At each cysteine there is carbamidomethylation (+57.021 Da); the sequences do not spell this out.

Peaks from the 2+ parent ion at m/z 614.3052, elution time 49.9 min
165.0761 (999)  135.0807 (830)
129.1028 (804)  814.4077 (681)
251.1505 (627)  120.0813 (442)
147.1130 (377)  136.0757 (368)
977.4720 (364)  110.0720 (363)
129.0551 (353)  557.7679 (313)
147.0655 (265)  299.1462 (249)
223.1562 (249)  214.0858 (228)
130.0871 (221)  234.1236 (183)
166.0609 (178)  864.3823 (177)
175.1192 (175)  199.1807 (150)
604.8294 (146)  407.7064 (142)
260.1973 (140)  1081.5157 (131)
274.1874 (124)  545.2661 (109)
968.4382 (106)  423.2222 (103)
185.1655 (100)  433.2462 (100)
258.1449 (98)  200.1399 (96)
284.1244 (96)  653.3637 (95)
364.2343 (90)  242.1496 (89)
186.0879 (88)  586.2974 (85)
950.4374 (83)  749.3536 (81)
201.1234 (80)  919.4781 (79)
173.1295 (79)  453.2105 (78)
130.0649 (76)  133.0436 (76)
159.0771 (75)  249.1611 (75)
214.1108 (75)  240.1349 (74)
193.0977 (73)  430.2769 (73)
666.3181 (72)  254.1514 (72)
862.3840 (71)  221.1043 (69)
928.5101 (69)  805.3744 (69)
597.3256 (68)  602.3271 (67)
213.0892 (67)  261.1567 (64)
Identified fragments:
147.1130 → y1 +K
423.2222 → y3 +FE
586.2974 → y4 +Y
749.3536 → y5 +Y
864.3823 → y6 +D
977.4720 → y7 +I
557.7679 → y8++ +H
251.1505 → b2 +LH
364.2343 → b3 +I
240.1349 → b4++ +D
805.3744 → b6 +YY
1081.5157 → b8 +FE
129.1028 → y1-H2O
130.0871 → y1-NH3
258.1449 → y2-H2O
223.1562 → a2
110.0720 → imm. H
120.0813 → imm. F
136.0757 → imm. Y
Top candidate: LHIDYYFEK, almost certain, 99%
Modified residues: none | Chemical formula: C60H82N12O16 | Calculated monoisotopic mass: 1226.5972 Da | Matched intensity: 41% | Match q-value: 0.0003 | Species: Danio rerio | Measured neutral mass: 1226.596 Da | Residues the ladder does not order: F7-E8

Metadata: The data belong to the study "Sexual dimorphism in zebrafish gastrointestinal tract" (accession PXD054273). Sample species: Danio rerio. The sample: material: gastrointestinal tract. Enzyme: trypsin. The spectra come from Q Exactive HF, and fragmentation was by HCD.